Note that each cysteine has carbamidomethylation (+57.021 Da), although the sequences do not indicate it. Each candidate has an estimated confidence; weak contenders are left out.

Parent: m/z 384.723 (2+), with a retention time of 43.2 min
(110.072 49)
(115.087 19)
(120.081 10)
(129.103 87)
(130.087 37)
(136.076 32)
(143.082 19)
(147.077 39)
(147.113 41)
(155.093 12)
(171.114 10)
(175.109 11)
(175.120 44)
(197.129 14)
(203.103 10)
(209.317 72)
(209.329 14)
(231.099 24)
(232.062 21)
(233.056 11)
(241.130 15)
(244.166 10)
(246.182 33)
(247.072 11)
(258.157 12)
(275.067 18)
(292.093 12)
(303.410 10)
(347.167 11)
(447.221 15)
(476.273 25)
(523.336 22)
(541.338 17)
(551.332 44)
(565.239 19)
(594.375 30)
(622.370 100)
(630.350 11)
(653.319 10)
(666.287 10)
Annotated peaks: 147.08: y_2, 241.13: b_2-NH3, 258.16: b_2, 523.34: a_5, 551.33: b_5, 594.38: a_6, 622.37: b_6
Leading candidate: TRPPVAAG
Certainty: toss-up, 45%

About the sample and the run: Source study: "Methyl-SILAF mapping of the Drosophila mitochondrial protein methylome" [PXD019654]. The sample under study is from Drosophila melanogaster. Digestion of the proteins employed trypsin. Fragmented using HCD.